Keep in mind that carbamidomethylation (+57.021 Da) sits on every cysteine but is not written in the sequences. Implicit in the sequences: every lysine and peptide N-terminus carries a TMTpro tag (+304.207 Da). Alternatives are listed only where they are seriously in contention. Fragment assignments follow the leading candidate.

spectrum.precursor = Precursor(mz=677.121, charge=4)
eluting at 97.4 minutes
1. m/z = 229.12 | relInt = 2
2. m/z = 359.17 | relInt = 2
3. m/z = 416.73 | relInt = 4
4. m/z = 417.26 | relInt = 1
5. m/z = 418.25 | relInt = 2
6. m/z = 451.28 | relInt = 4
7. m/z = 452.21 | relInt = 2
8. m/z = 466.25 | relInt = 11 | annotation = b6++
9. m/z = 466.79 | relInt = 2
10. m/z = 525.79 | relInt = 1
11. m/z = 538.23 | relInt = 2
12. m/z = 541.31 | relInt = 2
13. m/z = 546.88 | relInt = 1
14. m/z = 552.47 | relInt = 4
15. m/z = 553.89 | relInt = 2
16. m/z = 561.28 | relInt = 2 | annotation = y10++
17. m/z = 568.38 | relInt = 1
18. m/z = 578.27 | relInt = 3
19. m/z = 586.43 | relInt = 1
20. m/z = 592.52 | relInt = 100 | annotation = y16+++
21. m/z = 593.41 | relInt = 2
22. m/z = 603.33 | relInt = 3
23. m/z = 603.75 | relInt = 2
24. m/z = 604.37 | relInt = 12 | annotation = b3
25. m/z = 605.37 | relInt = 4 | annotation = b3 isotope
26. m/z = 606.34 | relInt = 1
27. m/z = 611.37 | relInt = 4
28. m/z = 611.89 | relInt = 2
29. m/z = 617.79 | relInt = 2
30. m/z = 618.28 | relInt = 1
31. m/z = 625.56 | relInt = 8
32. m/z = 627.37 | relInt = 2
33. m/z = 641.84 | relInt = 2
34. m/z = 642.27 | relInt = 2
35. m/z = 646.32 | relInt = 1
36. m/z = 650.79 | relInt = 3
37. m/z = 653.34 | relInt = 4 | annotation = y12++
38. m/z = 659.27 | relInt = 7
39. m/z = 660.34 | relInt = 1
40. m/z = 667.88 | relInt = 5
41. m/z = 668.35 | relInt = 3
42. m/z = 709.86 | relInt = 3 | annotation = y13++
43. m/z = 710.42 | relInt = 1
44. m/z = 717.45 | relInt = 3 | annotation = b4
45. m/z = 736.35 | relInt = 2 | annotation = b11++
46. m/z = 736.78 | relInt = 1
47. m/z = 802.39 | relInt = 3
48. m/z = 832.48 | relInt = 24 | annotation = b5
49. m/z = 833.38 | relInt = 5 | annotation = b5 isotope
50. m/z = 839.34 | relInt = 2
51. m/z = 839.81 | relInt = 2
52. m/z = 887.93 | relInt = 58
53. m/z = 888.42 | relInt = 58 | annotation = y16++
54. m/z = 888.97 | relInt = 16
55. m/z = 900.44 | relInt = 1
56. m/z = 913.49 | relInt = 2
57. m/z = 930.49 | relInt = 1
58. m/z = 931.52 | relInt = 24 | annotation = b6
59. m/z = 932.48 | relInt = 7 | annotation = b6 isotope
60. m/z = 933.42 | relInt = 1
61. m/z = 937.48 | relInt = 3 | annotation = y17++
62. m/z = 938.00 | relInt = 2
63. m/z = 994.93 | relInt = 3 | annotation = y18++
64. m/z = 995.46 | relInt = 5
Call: LGELDVPCVLALAEHDQPGVIR (0.99)
Modified residues: only the fixed ones
Chemical formula: C113[13C]7H198N30[15N]2O36S
Protein match: Alpha/beta hydrolase fold (KY5_7104, A0A291QKM5)
Organism: Streptomyces formicae
Neutral mass: 2704.455 Da
Order not fixed by the main ion series: L1-E3, P7-V9, A13-R22

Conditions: Origin (species): Streptomyces formicae. Recorded for this sample: material: whole-cell biomass; medium: SFM agar; time: 5 days growth. Proteolytic enzyme: trypsin. Mass spectrometer: Orbitrap Eclipse. Fragmentation method: CID. Fragment tolerance: 0.5 m/z.